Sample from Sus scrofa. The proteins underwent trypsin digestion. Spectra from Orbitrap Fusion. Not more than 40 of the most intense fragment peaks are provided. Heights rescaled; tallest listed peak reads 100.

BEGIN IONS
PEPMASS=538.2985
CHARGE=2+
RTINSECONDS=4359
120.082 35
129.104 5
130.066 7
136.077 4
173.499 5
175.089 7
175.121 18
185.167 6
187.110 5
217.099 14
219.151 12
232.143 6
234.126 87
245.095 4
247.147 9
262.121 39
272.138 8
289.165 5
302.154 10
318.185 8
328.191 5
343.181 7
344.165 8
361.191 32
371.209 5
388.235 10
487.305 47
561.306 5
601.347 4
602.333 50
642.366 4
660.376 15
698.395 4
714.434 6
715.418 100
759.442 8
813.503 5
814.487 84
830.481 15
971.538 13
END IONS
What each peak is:
- 175.121: y1 +R
- 289.165: y2 +N
- 388.235: y3 +V
- 487.305: y4 +V
- 602.333: y5 +N(+0.98)
- 715.418: y6 +I
- 814.487: y7 +V
- 262.121: b2 +NF
- 361.191: b3 +V
- 272.138: y2-NH3
- 371.209: y3-NH3
- 698.395: y6-NH3
- 245.095: b2-NH3
- 343.181: b3-H2O
- 344.165: b3-NH3
- 234.126: a2
- 219.151: internal-FV-CO
- 247.147: internal-FV
- 328.191: internal-VIN(+0.98)
- 120.082: imm F
Rank 1: NFVIN(+0.98)VVNR, 99%
Chemical formula: C48H78N14O14 | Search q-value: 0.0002 | Order not fixed by the main ion series: N1-F2